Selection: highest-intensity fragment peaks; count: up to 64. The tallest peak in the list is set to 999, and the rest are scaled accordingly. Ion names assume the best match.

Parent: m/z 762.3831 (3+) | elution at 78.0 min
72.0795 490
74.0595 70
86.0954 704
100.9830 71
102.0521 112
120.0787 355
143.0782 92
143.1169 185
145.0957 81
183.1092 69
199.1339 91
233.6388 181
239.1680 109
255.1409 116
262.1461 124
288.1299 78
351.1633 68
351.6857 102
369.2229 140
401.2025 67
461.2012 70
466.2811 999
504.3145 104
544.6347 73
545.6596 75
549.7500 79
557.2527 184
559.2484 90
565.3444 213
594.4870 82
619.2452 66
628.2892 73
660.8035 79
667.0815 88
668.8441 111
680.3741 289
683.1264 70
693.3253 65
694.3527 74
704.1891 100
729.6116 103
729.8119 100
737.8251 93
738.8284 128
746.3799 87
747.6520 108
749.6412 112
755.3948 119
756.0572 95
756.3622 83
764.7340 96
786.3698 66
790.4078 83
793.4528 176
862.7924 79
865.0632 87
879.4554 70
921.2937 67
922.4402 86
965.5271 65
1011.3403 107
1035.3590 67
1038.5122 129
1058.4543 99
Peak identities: y3 +PPR = 369.2229, y4 +P = 466.2811, y4(2+) = 233.6388, y5 +V = 565.3444, y6 +D = 680.3741, y7 +L = 793.4528, y9 +TA = 965.5271, b6 = 557.2527, b7 +A = 628.2892, b8 +Q = 756.3622, y2-17 = 255.1409, TALD internal = 401.2025, Imm-V = 72.0795, Imm-T = 74.0595, Imm-L/I = 86.0954, Imm-F = 120.0787
Candidates, best first:
1) VGEGDVAQC(cam)ISGFTALDVPPPR (prob. 0.90)
PTMs: carbamidomethylation on C9
Molecular formula: C99H157N27O33S
Share of listed intensity explained: 49%
Protein match: Aspartic proteinase (L484_008067, W9RRG4)
Residues: 462-483
Measured neutral mass: 2284.127 Da
Residues the ladder does not order: V1-V6, C9-F13, T14-A15, P20-R22

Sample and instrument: The sample under study is from Morus alba. Lyophilized cells washed, phenol protein extraction, methanol/ammonium acetate precipitation, trypsin digestion, C18 cleanup; Agilent 1290 UHPLC with AdvanceBio Peptide mapping column, 3-40% ACN gradient, 6550 iFunnel Q-TOF, Auto MS/MS top 20, label-free. Sample details: material: suspension culture cells; extract: total protein, phenol extraction, tryptic digest; treatment: control (unelicited); time: 24 h. The sample was digested using trypsin. The instrument was 6550 iFunnel Q-TOF LC/MS, and the fragmentation method was CID.